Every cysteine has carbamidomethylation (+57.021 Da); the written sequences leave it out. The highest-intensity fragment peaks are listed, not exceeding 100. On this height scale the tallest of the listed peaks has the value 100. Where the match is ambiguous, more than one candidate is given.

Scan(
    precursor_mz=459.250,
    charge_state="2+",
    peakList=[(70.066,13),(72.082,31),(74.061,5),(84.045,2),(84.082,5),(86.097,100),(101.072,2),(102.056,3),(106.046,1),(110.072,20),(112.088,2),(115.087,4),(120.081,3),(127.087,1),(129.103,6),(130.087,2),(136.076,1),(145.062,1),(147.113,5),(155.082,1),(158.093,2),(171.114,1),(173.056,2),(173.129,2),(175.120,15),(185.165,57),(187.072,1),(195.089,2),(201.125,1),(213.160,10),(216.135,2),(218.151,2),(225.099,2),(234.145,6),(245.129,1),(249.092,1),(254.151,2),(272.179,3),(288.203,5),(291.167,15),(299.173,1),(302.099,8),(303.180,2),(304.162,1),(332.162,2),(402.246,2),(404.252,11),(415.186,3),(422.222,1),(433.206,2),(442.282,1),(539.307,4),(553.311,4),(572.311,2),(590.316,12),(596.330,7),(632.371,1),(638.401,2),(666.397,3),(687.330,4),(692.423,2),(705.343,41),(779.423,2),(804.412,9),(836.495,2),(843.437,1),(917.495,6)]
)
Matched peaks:
147.113  y1 +K
234.145  y2 +S
291.167  y3 +G
404.252  y4 +L
590.316  y6 +GE
705.343  y7 +D
804.412  y8 +V
213.160  b2 +LV
129.103  y1-H2O
130.087  y1-NH3
216.135  y2-H2O
572.311  y6-H2O
687.330  y7-H2O
185.165  a2
917.495  p
145.062  GS internal
171.114  LG internal
173.056  DG internal
187.072  GE internal
302.099  DGE internal
415.186  DGEL internal
72.082  imm. V
84.045  imm. E-H2O
84.082  imm. K-NH3
86.097  imm. L/I
102.056  imm. E
Assignment: LVDGELGSK
P(correct): 0.99
Elemental formula: C39H68N10O15
Monoisotopic mass: 916.4866 Da
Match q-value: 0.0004
Organism: Streptomyces rimosus
Order not shown by the fragments: G4-E5

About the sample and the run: Sample from Streptomyces rimosus subsp. rimosus. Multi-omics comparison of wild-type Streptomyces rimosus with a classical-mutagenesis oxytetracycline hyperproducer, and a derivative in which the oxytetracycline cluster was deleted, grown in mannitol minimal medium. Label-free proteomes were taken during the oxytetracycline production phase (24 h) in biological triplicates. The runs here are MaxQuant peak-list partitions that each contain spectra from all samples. Sample conditions: material: cells. Enzyme: trypsin. Mass spectrometer: Q Exactive HF. Where isotope peaks gave a fragment's charge, it was converted to its singly charged m/z.